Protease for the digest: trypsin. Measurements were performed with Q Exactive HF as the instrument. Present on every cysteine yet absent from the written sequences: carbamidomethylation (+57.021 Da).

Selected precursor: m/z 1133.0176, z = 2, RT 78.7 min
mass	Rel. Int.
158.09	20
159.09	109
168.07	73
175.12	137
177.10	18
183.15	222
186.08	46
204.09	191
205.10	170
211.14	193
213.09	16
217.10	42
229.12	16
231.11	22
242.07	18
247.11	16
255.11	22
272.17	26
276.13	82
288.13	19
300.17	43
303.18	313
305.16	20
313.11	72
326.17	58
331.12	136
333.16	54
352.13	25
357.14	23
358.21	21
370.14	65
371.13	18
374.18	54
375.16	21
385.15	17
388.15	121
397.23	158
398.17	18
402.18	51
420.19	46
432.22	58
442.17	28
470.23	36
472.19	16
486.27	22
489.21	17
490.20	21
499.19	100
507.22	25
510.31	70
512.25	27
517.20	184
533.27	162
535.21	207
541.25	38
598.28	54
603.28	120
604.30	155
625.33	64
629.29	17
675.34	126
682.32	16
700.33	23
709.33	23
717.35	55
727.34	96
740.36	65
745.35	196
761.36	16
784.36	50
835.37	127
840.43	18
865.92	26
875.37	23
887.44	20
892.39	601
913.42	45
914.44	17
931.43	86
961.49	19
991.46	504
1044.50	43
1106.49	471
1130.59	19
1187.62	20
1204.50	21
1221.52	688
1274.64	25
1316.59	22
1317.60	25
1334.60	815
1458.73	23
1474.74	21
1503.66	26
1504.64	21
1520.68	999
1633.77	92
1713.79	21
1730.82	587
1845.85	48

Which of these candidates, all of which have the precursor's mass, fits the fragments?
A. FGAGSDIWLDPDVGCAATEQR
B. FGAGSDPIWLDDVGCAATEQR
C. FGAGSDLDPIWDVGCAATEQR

(B)
b and y ions that find a matching peak: 18 for A, 24 for B and 18 for C.

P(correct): 0.99
Fragment ions: y1-NH3 = 158.09 | imm W = 159.09 | y1 = 175.12 | a2 = 177.10 | internal-PI-CO = 183.15 | b2 = 205.10 | internal-PI = 211.14 | internal-DP = 213.09 | internal-LD = 229.12 | internal-IW-CO = 272.17 | b3 = 276.13 | internal-IW = 300.17 | y2 = 303.18 | a4 = 305.16 | internal-DPI = 326.17 | internal-AGSD = 331.12 | b4 = 333.16 | internal-GSDP = 357.14 | internal-PIW = 397.23 | b5-H2O = 402.18 | b5 = 420.19 | y3 = 432.22 | a6 = 507.22 | internal-PIWL = 510.31 | internal-DPIW = 512.25 | b6-H2O = 517.20 | y4 = 533.27 | b6 = 535.21 | y5 = 604.30 | internal-PIWLD = 625.33 | y6 = 675.34 | b8-H2O = 727.34 | internal-PIWLDD = 740.36 | b8 = 745.35 | y7 = 835.37 | y15(2+) = 865.92 | y8-NH3 = 875.37 | y8 = 892.39 | b9-H2O = 913.42 | b9 = 931.43 | y9 = 991.46 | y10 = 1106.49 | y11-NH3 = 1204.50 | y11 = 1221.52 | y12-H2O = 1316.59 | y12 = 1334.60 | y13-NH3 = 1503.66 | y13 = 1520.68 | y14 = 1633.77 | y15-NH3 = 1713.79 | y15 = 1730.82 | y16 = 1845.85